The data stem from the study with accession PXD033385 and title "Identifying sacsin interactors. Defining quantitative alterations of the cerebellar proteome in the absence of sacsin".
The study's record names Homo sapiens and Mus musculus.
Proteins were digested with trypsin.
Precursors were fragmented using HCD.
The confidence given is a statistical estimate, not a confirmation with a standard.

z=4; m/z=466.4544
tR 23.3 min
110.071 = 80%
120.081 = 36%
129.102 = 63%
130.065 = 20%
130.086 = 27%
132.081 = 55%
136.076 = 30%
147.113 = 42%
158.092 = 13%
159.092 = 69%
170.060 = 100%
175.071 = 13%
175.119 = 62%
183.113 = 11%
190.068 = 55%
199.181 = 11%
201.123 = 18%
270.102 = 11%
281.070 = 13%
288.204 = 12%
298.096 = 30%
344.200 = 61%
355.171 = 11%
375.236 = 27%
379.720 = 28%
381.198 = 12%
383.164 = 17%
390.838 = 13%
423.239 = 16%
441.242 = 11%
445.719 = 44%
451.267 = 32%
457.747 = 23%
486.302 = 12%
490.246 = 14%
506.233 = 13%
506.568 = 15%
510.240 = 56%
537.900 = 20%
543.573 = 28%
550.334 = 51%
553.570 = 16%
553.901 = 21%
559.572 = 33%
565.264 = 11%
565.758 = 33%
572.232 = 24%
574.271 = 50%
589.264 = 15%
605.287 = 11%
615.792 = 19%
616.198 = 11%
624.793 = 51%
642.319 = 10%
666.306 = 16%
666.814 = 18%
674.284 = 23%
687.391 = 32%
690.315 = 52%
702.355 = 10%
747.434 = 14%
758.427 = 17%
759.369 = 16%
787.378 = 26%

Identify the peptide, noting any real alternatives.
WC[Carbamidomethyl]HMTQEERDDSLR
Match confidence: very high, 99%

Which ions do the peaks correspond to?
- immonium H, 110.07
- y1-NH3, 158.09
- immonium W, 159.09
- y1, 175.12
- y2, 288.20
- y3, 375.24
- y6(2+), 381.20
- y7(2+), 445.72
- y12(3+), 506.23
- y12(3+) M+1, 506.57
- y8(2+), 510.24
- y13(3+), 559.57
- y9-H2O(2+), 565.26
- y9-NH3(2+), 565.76
- y9(2+), 574.27
- y5, 605.29
- y10-H2O(2+), 615.79
- y10(2+), 624.79
- y11(2+), 690.32

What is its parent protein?
Uncharacterized protein KIAA0513 (KIAA0513, O60268, Homo sapiens), residues 340 to 353; it is shared, with other genes numbering 2.

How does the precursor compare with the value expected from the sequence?
Error +2.6 ppm vs. calculated m/z 466.4532.

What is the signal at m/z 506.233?
The peak at m/z 506.233 comes from y12(3+), that is, the last 12 residues (HMTQEERDDSLR), charge 3+.

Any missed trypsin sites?
1, after R9.